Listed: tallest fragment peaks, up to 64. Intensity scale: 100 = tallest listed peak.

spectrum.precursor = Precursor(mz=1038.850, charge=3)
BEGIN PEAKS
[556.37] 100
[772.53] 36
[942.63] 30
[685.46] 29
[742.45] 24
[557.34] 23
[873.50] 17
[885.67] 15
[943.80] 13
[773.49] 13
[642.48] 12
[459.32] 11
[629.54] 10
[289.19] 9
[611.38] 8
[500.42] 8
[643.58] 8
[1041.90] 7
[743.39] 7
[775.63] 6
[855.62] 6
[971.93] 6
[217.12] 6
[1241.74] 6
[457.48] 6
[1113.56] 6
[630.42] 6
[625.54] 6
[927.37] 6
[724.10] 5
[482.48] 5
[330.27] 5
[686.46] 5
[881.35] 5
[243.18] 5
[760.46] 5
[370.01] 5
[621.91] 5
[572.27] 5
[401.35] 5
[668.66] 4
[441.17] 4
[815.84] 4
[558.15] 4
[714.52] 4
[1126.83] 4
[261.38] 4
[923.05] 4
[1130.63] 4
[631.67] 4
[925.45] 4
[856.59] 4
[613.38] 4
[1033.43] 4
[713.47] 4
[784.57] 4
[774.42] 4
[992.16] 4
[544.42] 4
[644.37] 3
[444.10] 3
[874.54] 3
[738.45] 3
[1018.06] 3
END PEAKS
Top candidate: IESEIAVMPEADQAEFLEAVGLSEPGLNR [0.99]
PTMs: none
Share of listed intensity explained: 61%
Bonds covered: 11 of 28
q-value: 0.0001
What each peak is: y5 at 556.37, y7 at 772.53, y9 at 942.63, y6 at 685.46, b7 at 742.45, y5 isotope at 557.34, b8 at 873.50, y8 at 885.67, y9 isotope at 943.80, y7 isotope at 773.49, y4 or b4 at 459.32, y2 at 289.19, b7 isotope at 743.39, y12 at 1241.74, b3 at 330.27, y6 isotope at 686.46, b2 at 243.18, a7 at 714.52, a5 at 544.42, b8 isotope at 874.54

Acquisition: The sample material stems from Methylorubrum extorquens PA1. Conditions of this sample: strain: PA1; material: bacterial cells. The protease here was trypsin. Measured on Orbitrap Fusion (HCD). Fragments were measured at unit resolution, so match them within 0.5 m/z.